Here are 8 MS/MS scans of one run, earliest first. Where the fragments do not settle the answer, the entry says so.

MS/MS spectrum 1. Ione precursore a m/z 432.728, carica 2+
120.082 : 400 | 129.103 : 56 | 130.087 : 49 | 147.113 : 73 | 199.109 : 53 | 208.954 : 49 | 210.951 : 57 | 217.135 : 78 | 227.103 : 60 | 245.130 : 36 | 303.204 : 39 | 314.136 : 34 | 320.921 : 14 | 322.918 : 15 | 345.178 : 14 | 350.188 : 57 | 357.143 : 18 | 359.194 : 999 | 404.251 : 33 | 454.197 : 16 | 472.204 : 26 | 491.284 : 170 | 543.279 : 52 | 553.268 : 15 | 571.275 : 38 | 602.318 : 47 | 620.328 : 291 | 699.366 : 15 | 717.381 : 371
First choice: FPESTGVK (0.99)
Explained intensity: 93%; Protein: Alpha- and gamma-adaptin-binding protein p34 (AAGAB, Q6PD74); Protein positions: 153-160
Assigned peaks:
imm. F	120.082
y1-H2O	129.103
y1-NH3	130.087
y1	147.113
internal PE-CO	199.109
a2	217.135
internal PE	227.103
b2	245.130
y3	303.204
internal PES	314.136
internal STGV	345.178
y7-H2O++	350.188
y7++	359.194
y4	404.251
internal PESTG	472.204
y5	491.284
internal PESTGV	571.275
y6-H2O	602.318
y6	620.328
y7-H2O	699.366
y7	717.381

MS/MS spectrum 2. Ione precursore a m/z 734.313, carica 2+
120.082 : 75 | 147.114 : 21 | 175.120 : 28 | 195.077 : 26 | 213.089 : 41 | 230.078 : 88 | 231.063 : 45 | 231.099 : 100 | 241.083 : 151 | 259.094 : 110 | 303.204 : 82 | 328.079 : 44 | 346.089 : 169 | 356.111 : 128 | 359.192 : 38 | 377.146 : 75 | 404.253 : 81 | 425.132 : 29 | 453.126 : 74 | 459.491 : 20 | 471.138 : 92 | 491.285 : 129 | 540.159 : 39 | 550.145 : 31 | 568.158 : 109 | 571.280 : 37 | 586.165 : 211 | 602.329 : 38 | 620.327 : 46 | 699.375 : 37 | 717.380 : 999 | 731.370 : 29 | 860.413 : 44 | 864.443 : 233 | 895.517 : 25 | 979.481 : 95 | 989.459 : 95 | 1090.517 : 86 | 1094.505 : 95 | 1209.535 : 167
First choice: EEDDDFPESTGVK (0.99)
Explained intensity: 76%; Protein: Alpha- and gamma-adaptin-binding protein p34 (AAGAB, Q6PD74); Protein positions: 148-160
Assigned peaks:
imm. F	120.082
y1	147.114
internal DD	231.063
a2	231.099
b2-H2O	241.083
b2	259.094
y3	303.204
internal DDD	346.089
b3-H2O	356.111
y7++	359.192
y4	404.253
b4-H2O	471.138
y5	491.285
b5-H2O	586.165
y6	620.327
y7-H2O	699.375
y7	717.380
y8	864.443
y9	979.481
y10	1094.505
y11	1209.535

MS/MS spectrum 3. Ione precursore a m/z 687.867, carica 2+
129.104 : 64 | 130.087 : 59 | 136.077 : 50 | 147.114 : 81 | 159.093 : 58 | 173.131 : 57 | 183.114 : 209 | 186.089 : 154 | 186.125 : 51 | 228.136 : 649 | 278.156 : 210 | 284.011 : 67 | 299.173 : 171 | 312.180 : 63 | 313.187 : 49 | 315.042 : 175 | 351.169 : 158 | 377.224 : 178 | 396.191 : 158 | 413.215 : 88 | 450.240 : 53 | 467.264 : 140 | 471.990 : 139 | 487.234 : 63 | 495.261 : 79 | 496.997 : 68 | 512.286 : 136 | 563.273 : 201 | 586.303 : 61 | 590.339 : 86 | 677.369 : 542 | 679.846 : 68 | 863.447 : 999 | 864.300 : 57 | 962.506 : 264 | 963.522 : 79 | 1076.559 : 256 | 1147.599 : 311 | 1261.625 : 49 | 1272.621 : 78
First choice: LNANVWSNVVMK (0.99)
Explained intensity: 73%; Protein: Alpha- and gamma-adaptin-binding protein p34 (AAGAB, Q6PD74); Protein positions: 166-177
Assigned peaks:
y1-H2O	129.104
y1-NH3	130.087
y1	147.114
imm. W	159.093
internal NA	186.089
b2	228.136
y2	278.156
b3	299.173
internal NVV	313.187
y3	377.224
b4-NH3	396.191
b4	413.215
internal NVWS	487.234
b5-NH3	495.261
b5	512.286
y5	590.339
y6	677.369
y7	863.447
y8	962.506
y9	1076.559
y10	1147.599
y11	1261.625

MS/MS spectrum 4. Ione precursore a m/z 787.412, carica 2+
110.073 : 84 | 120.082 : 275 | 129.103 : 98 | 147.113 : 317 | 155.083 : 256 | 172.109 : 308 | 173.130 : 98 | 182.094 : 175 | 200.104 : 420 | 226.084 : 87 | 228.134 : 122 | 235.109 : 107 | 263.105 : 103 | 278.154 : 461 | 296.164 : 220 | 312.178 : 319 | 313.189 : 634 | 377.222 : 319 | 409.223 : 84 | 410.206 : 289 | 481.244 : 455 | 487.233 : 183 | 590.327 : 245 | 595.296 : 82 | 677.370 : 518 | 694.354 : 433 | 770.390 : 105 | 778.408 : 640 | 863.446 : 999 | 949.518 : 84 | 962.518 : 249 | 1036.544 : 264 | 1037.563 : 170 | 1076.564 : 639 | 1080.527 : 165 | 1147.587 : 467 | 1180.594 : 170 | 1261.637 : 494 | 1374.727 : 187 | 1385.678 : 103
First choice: QALNANVWSNVVMK (0.99)
Explained intensity: 80%; Protein: Alpha- and gamma-adaptin-binding protein p34 (AAGAB, Q6PD74); Protein positions: 164-177
Assigned peaks:
y1-H2O	129.103
y1	147.113
a2	172.109
b2-H2O	182.094
b2	200.104
internal LN	228.134
y2	278.154
b3-NH3	296.164
b3	313.189
y3	377.222
b4-H2O	409.223
b4-NH3	410.206
b5-NH3	481.244
internal NVWS	487.233
y5	590.327
y6	677.370
b7-NH3	694.354
p-H2O++	778.408
y7	863.446
y8	962.518
y9	1076.564
b10-H2O	1080.527
y10	1147.587
y11	1261.637
y12	1374.727

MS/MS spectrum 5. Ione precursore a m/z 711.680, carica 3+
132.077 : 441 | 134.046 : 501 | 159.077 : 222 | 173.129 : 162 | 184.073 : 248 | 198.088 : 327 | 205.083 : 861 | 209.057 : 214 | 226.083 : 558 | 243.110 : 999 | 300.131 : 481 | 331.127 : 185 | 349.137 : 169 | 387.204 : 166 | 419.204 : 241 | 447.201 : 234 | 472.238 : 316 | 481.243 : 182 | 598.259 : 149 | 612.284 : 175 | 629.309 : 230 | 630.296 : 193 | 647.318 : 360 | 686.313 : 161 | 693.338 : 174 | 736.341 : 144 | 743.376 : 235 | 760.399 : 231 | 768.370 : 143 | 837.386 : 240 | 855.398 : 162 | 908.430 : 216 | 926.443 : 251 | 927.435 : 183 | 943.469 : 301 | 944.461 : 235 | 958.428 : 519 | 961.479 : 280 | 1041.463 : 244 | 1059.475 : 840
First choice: NQGFSLLNSLTGTNHSIGSAD (0.99)
Explained intensity: 66%; Protein: Alpha- and gamma-adaptin-binding protein p34 (AAGAB, Q6PD74); Protein positions: 181-201
Assigned peaks:
y1	134.046
internal TG	159.077
y2	205.083
b2-NH3	226.083
b2	243.110
b3	300.131
y4-H2O	331.127
y4	349.137
a4	419.204
b4	447.201
b6-H2O	629.309
y13++	630.296
b6	647.318
y7	686.313
b7-NH3	743.376
b7	760.399
b9-H2O	943.469
y10	958.428
b9	961.479
y11-H2O	1041.463
y11	1059.475

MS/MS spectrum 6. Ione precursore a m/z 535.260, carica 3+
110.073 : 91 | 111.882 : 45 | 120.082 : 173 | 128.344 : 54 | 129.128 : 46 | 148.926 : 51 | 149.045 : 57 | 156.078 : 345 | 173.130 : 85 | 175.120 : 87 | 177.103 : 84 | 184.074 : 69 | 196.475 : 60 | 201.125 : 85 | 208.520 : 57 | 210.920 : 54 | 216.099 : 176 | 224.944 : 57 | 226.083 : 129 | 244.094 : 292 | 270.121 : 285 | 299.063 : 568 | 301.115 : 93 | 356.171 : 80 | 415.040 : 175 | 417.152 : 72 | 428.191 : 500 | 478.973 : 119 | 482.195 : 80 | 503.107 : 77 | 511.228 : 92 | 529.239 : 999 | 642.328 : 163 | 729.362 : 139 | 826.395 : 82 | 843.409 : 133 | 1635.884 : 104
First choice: N(+0.98)QGFSLLNSLTGTNH (0.65); alternatively NQ(+0.98)GFSLLNSLTGTNH (0.25)
Positional isomers that this scan does not fully resolve.
Protein: Alpha- and gamma-adaptin-binding protein p34 (AAGAB, Q6PD74); Protein positions: 181-195
Assigned peaks for the leading candidate:
imm. H	110.073
imm. F	120.082
y1	156.078
internal SL-CO	173.130
internal SL	201.125
a2	216.099
b2-H2O	226.083
b2	244.094
y2	270.121
b3	301.115
y7-H2O++	356.171
y4	428.191
y5-H2O	511.228
y5	529.239
y6	642.328
y7	729.362
y8	843.409

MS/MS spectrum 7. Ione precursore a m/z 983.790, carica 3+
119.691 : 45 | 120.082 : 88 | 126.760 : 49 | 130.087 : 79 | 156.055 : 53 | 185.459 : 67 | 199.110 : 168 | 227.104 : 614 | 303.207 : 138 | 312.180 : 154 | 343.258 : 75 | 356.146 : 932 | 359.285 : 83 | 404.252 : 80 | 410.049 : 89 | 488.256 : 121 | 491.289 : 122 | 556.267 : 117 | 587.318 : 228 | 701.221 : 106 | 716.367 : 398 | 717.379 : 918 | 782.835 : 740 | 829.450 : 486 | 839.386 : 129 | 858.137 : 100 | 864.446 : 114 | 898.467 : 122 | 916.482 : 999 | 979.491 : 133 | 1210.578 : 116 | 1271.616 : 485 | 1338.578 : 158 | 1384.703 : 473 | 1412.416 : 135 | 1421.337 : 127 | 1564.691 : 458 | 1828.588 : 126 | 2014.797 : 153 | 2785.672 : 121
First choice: (+42.01)-GFELVELSPEELPEEDDDFPESTGVK (0.90)
Explained intensity: 41%; Protein: Alpha- and gamma-adaptin-binding protein p34 (AAGAB, Q6PD74); Protein positions: 135-160
Assigned peaks:
imm. F	120.082
y1-NH3	130.087
y3	303.207
internal PEE	356.146
y4	404.252
y5	491.289
y7	717.379
y14++	782.835
y15++	839.386
y8	864.446
y9	979.491
y12	1338.578
y14	1564.691

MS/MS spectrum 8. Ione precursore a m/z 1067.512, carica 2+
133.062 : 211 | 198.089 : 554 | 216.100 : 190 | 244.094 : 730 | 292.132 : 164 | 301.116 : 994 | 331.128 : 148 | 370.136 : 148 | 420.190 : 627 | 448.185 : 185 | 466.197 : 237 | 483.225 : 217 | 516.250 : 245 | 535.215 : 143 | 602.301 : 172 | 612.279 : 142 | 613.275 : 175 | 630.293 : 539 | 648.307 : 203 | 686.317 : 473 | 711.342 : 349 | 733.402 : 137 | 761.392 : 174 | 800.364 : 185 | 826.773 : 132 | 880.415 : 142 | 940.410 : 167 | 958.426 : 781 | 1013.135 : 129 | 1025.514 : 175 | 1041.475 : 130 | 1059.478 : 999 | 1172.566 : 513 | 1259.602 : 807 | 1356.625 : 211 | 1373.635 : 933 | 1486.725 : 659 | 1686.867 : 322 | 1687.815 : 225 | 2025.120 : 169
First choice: N(+0.98)QGFSLLNSLTGTNHSIGSAD (0.50); alternatively NQ(+0.98)GFSLLNSLTGTNHSIGSAD (0.50)
Positional isomers that this scan does not fully resolve.
Protein: Alpha- and gamma-adaptin-binding protein p34 (AAGAB, Q6PD74); Protein positions: 181-201
Assigned peaks for the leading candidate:
a2	216.100
b2	244.094
internal GFS	292.132
b3	301.116
y4-H2O	331.128
a4	420.190
b4	448.185
b5	535.215
y13++	630.293
b6	648.307
y7	686.317
b7	761.392
y8	800.364
y10-H2O	940.410
y10	958.426
y11-H2O	1041.475
y11	1059.478
y12	1172.566
y13	1259.602
y14-NH3	1356.625
y14	1373.635
y15	1486.725
y17	1686.867

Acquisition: Organism(s): Homo sapiens. Note that fragmentation was by HCD.